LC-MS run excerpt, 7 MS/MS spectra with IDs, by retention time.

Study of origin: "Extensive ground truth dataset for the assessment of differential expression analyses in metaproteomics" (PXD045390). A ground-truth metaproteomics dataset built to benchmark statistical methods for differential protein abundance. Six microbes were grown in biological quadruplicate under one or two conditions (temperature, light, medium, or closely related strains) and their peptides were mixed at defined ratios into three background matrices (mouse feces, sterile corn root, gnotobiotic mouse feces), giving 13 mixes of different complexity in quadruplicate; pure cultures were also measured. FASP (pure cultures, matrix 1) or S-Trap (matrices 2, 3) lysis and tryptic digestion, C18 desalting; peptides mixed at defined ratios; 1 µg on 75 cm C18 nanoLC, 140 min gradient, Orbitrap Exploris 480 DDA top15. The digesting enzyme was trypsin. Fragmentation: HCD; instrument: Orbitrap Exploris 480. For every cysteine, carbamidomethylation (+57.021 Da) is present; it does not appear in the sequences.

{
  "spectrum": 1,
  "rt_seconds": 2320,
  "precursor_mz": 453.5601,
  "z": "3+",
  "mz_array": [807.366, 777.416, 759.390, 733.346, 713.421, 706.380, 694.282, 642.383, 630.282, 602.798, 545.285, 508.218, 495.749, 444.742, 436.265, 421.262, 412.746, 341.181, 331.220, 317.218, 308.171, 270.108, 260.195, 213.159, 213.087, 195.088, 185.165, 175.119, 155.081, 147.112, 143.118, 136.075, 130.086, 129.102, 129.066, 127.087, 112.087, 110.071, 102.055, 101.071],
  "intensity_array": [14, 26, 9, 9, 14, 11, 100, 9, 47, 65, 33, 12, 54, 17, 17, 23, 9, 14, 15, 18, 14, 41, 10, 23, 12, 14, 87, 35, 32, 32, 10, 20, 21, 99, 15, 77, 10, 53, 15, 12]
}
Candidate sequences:
#1 GPDVTTENVDRR | 90%
Peaks accounted for: {"127.087": "a2", "602.798": "y10 2+", "495.749": "y8 2+", "270.108": "b3", "175.119": "y1", "545.285": "y9 2+", "155.081": "b2", "331.220": "y2", "102.055": "E immonium", "112.087": "R-NH3 immonium"}

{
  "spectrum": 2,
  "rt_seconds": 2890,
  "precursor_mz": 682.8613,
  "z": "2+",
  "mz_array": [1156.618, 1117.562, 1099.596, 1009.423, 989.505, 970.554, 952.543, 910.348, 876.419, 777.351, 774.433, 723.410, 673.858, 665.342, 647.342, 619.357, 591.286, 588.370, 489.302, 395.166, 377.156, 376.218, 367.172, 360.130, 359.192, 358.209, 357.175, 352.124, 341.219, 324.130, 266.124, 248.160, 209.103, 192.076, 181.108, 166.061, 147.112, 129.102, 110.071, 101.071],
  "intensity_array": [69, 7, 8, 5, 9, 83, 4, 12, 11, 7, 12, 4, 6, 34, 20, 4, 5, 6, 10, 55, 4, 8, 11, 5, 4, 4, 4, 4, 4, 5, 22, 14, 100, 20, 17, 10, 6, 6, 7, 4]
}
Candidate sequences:
#1 AHGEPVGEVLQTK | 99%
Peaks accounted for: {"209.103": "b2", "970.554": "y9", "1156.618": "y11", "395.166": "b4", "266.124": "b3", "647.342": "y12 2+", "181.108": "a2", "248.160": "y2", "774.433": "y7", "876.419": "b9", "367.172": "a4", "489.302": "y4", "989.505": "b10", "1099.596": "y10", "376.218": "y3", "777.351": "b8", "110.071": "H immonium", "1117.562": "b11", "147.112": "y1", "588.370": "y5", "673.858": "precursor-H2O 2+", "129.102": "y1-H2O", "324.130": "int. HGE", "591.286": "b6", "359.192": "y3-NH3", "377.156": "b4-H2O", "952.543": "y9-H2O", "358.209": "y3-H2O", "101.071": "Q immonium", "341.219": "int. VLQ"}

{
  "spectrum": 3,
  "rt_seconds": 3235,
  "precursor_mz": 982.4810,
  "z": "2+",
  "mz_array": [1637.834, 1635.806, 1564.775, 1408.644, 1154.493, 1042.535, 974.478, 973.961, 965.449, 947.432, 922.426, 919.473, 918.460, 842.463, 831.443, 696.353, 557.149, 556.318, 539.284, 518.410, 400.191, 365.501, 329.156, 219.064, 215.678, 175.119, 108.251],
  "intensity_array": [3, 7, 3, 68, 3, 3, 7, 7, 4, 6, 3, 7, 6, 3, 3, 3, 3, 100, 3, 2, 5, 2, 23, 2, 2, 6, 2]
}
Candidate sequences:
#1 RGDAPQAPEANVSDPVNAR | 90%
Peaks accounted for: {"556.318": "y5", "1408.644": "b14", "329.156": "b3", "973.961": "precursor-NH3 2+", "1635.806": "y16", "175.119": "y1", "400.191": "b4", "1042.535": "y10", "922.426": "b9", "696.353": "b7", "1564.775": "y15", "539.284": "y5-NH3"}

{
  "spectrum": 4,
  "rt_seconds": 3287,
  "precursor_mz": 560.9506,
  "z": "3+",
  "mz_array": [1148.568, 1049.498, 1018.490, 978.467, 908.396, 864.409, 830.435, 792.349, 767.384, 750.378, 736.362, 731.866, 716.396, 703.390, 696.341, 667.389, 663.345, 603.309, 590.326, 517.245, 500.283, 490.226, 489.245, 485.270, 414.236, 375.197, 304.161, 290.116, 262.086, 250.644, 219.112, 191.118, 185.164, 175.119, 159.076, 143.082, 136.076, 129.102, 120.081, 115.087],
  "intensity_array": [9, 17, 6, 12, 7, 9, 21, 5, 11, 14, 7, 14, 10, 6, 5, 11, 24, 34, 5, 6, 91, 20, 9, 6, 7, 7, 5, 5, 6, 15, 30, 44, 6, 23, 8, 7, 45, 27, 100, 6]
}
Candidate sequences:
#1 FAADKVANNSYPVER | 99%
Peaks accounted for: {"120.081": "F immonium", "500.283": "y4", "136.076": "Y immonium", "191.118": "a2", "219.112": "b2", "663.345": "y5", "175.119": "y1", "1049.498": "y9", "250.644": "y4 2+", "731.866": "y13 2+", "750.378": "y6", "978.467": "y8", "767.384": "y14 2+", "1148.568": "y10", "414.236": "int. ADKV", "1018.490": "b10", "304.161": "y2"}
Another precursor seems to contribute: AAM(ox)NLIDAER (2+), giving b2 143.082, b3 290.116, y3 375.197, y4 490.226, b5 517.245, y5 603.309, y6 716.396, y7 830.435

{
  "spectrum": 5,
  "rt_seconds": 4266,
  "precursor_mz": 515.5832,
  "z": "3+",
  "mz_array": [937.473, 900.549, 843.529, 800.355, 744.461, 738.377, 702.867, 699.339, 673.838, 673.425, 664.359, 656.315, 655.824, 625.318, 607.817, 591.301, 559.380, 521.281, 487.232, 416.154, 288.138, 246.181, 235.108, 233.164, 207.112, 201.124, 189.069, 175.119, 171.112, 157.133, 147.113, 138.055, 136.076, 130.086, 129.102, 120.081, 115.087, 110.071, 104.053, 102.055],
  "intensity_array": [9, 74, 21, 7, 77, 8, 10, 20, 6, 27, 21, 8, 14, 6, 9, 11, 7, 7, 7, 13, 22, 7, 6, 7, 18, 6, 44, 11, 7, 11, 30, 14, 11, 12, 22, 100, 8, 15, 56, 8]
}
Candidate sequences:
#1 FSEMIAFRDETAK | 90%
Peaks accounted for: {"120.081": "F immonium", "104.053": "M immonium", "147.113": "y1", "129.102": "y1-H2O", "699.339": "y12 2+", "207.112": "a2", "655.824": "y11 2+", "130.086": "y1-NH3", "591.301": "y10 2+", "937.473": "y8", "102.055": "E immonium", "201.124": "y2-NH3", "235.108": "b2"}
Another precursor seems to contribute: MGVANSILVK (2+), giving b2 189.069, y2 246.181, b3 288.138, y5 559.380, y6 673.425, y7 744.461, y8 843.529, y9 900.549

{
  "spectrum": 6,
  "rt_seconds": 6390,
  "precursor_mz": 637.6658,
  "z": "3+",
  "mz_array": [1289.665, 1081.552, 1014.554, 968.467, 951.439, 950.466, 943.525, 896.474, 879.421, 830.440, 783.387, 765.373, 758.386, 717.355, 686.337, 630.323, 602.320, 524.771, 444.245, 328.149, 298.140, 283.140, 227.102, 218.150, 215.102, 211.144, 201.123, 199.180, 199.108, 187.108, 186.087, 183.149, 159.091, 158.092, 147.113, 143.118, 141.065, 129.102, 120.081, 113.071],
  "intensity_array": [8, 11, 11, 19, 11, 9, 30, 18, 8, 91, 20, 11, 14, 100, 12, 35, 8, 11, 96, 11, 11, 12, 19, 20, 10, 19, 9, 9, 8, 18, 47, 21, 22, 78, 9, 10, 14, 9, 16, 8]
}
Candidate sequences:
#1 NAPLPETSSAIISWPEAK | 99%
Peaks accounted for: {"717.355": "y6", "444.245": "y4", "830.440": "y7", "158.092": "a2", "186.087": "b2", "630.323": "y5", "943.525": "y8", "159.091": "W immonium", "183.149": "int. PL-CO", "218.150": "y2", "968.467": "b10", "211.144": "int. PL", "227.102": "int. PE", "758.386": "y14 2+", "283.140": "b3", "328.149": "int. PET", "951.439": "b10-NH3", "1081.552": "b11", "298.140": "int. PEA", "1014.554": "y9", "129.102": "y1-H2O", "147.113": "y1", "201.123": "y2-NH3", "1289.665": "y12", "199.108": "int. PE-CO", "879.421": "b9-H2O"}

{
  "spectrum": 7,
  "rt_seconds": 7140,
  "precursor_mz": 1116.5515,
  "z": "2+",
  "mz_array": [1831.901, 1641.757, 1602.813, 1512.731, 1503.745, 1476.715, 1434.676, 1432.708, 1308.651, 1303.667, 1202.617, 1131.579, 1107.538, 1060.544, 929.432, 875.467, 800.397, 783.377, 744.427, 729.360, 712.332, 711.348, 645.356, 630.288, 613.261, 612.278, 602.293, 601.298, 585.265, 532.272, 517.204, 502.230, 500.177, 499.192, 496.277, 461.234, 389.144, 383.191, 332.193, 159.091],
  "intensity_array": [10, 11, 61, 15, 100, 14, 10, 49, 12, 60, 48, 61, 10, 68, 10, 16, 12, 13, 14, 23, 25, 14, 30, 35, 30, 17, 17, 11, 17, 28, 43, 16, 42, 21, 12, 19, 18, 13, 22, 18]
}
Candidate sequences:
#1 QSWDIVAETAAGQMVLAEGGAK | 99%
Peaks accounted for: {"1503.745": "y16", "1060.544": "y11", "1131.579": "y12", "1602.813": "y17", "1303.667": "y14", "1432.708": "y15", "1202.617": "y13", "517.204": "b4", "500.177": "b4-NH3", "630.288": "b5", "645.356": "y7", "613.261": "b5-NH3", "532.272": "y6", "712.332": "b6-NH3", "729.360": "b6", "332.193": "y4", "499.192": "b4-H2O", "461.234": "y5", "389.144": "int. SWD", "159.091": "W immonium", "612.278": "b5-H2O", "602.293": "a5", "875.467": "y9", "502.230": "int. SWDI", "744.427": "y8", "711.348": "b6-H2O", "800.397": "b7", "1107.538": "precursor-H2O 2+", "929.432": "b8"}